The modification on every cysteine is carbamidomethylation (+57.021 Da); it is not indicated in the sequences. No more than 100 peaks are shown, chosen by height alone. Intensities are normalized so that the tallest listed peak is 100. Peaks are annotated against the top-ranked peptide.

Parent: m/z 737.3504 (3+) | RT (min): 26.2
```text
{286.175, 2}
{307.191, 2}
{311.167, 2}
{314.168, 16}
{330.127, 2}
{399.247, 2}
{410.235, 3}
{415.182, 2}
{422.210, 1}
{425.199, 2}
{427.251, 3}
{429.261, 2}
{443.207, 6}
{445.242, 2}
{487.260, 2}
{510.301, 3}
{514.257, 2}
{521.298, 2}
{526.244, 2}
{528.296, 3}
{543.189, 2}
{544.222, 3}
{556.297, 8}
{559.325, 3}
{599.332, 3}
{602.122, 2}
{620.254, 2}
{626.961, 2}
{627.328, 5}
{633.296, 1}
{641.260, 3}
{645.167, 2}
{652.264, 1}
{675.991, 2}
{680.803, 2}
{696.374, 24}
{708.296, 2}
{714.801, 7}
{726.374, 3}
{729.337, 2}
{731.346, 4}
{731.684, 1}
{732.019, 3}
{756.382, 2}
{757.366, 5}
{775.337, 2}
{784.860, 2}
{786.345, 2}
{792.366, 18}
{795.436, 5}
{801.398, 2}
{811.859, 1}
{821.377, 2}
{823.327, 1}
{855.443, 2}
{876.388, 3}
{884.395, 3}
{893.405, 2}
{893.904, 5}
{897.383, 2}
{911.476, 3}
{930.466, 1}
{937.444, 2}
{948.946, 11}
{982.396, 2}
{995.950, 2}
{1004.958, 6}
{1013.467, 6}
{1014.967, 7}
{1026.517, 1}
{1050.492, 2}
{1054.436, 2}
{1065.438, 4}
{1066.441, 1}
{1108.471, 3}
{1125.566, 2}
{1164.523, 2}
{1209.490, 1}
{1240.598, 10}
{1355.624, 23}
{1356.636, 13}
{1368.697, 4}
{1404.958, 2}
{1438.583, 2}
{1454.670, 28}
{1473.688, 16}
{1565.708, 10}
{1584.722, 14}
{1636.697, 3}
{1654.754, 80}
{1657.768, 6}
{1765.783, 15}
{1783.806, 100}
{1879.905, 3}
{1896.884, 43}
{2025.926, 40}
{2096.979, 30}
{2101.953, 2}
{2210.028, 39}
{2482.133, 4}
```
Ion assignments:
- 559.33: y5
- 696.37: y6
- 795.44: y7
- 1125.57: y10
- 1240.60: y11
- 1355.62: y12
- 1454.67: y13
- 792.37: y14²⁺
- 1654.75: y15
- 1783.81: y16
- 1896.88: y17
- 948.95: y17²⁺
- 2025.93: y18
- 1013.47: y18²⁺
- 2096.98: y19
- 314.17: b3
- 427.25: b4
- 556.30: b5
- 627.33: b6
- 756.38: b7
- 855.44: b8
- 1765.78: b16
- 1565.71: y14-H2O
- 1004.96: y18-NH3²⁺
- 286.18: a3
- 731.35: prec-H2O³⁺
- 330.13: int EAE
- 415.18: int AEVD
- 422.21: int VHNA
- 731.68: prec-H2O³⁺ iso1
- 732.02: prec-H2O³⁺ iso2
- 1356.64: y12 iso1
Leading candidate: LAELEAEVDDTNDVHNAINK (confident)
Modified residues: none | Elemental formula: C92H148N26O37 | Precursor error: -9.3 ppm | Intensity explained: 69% | Bonds covered: 14 of 19 | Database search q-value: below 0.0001 | Species: Periconia digitata
Apparently also in the isolation window: NPVVELDGDEMTR/2 at m/z 737.84, with b4 410.24, y6 708.30, y7 823.33, y10 1164.52

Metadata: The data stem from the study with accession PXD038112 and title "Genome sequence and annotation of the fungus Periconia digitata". organism=Periconia digitata. The peptides result from digestion with trypsin. MS instrument: timsTOF Pro.